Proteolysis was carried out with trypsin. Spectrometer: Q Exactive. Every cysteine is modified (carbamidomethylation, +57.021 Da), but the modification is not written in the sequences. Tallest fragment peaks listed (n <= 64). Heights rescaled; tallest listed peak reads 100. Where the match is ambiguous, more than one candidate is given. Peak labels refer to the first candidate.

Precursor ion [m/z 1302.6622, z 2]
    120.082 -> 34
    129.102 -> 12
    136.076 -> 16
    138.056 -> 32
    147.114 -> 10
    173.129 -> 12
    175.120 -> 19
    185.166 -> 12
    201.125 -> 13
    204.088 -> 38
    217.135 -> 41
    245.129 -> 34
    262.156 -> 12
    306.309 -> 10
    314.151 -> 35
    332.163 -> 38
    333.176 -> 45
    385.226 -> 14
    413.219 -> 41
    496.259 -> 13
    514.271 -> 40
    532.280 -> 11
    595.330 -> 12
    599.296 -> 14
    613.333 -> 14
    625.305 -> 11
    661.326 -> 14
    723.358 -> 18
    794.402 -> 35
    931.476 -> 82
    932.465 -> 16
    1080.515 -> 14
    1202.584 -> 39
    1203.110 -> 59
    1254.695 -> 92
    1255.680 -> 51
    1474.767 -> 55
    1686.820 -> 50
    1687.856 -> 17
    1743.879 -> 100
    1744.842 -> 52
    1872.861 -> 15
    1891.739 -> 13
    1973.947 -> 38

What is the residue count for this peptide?
24 residues.

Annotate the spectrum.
{"y1 +K": 147.114, "y3 +GE": 333.176, "y6 +NYL": 723.358, "y7 +A": 794.402, "y8 +H": 931.476, "y11 +PLI": 1254.695, "y13 +GY": 1474.767, "y15 +PD": 1686.820, "y16 +G": 1743.879, "y18 +TE": 1973.947, "y20++ +SV": 1080.515, "y22++ +PF": 1202.584, "b2 +SL": 201.125, "b5 +PFS": 532.280, "y1-H2O": 129.102, "b5-H2O": 514.271, "b6-H2O": 613.333, "b18-H2O++": 932.465, "a2": 173.129, "int(PF-CO)": 217.135, "int(PF)": 245.129, "immonium F": 120.082, "immonium Y": 136.076}

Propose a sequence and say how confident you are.
SLPFSVTEGPDGYPLIHANYLGEK [almost certain]

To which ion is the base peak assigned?
m/z 1743.879 is y16: the last 16 residues (GPDGYPLIHANYLGEK), charge 1+.

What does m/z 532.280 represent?
The annotation at m/z 532.280 is b5, which stands for the first 5 residues (SLPFS), charge 1+.

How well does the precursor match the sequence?
m/z (calc) = 1302.6527; error = +7.3 ppm.